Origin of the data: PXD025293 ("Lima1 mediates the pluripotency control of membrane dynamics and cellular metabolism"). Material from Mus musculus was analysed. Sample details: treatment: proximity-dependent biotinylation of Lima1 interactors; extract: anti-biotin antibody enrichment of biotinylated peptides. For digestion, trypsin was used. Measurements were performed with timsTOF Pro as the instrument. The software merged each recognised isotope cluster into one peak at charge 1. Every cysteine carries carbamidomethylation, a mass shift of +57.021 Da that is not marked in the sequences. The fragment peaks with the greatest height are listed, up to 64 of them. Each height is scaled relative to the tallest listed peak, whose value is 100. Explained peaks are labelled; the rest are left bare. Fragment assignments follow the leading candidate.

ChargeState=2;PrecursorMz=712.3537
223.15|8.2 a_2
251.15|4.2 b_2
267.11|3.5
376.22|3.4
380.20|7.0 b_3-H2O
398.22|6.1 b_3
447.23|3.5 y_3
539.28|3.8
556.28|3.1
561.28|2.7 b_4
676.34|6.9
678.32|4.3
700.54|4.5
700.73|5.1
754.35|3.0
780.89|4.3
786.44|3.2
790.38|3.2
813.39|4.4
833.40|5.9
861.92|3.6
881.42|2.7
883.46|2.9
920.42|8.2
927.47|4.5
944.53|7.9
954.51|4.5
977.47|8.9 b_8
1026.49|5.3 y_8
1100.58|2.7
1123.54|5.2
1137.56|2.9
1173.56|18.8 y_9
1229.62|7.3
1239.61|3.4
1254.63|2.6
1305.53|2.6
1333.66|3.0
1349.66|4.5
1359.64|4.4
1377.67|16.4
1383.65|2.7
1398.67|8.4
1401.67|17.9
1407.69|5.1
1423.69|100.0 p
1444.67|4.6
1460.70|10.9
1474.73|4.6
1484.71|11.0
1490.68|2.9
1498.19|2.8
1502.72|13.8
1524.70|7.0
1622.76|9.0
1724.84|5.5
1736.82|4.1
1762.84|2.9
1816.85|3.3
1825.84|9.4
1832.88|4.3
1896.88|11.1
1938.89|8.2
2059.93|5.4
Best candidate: HIFYSTIDWNK - 90%
Error: -0.2 ppm
Matched intensity: 35%
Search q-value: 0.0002
Protein: Ribosomal protein S6 kinase alpha-1 (Rps6ka1, P18653)
Neutral mass: 1422.693 Da